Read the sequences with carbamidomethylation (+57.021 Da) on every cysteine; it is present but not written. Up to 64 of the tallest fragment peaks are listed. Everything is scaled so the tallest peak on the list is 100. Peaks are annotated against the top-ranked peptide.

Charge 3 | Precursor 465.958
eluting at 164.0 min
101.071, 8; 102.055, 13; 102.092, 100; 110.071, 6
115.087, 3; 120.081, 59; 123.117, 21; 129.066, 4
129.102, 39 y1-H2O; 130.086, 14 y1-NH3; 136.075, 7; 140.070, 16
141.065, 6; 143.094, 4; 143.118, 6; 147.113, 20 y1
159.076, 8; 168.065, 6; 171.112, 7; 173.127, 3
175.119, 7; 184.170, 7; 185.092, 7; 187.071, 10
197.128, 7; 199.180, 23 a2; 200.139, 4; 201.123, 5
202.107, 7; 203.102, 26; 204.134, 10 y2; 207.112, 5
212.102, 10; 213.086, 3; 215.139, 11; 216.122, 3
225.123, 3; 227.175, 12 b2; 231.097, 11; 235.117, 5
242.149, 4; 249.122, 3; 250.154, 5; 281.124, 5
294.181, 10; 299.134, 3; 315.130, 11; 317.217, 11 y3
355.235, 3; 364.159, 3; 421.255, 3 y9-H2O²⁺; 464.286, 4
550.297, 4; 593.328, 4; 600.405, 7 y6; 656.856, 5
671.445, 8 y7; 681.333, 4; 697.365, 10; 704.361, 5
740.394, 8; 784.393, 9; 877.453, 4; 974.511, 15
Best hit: LIVPNSTAGLIIGK
How sure: 0.90
Other contenders: none
Mods: none
Calculated mass: 1394.8497 Da

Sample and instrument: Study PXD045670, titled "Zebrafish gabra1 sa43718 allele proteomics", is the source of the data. Sampled organism(s): Danio rerio. The sample: material: whole brain homogenate. The enzyme used for digestion was trypsin. MS/MS acquired on Q Exactive.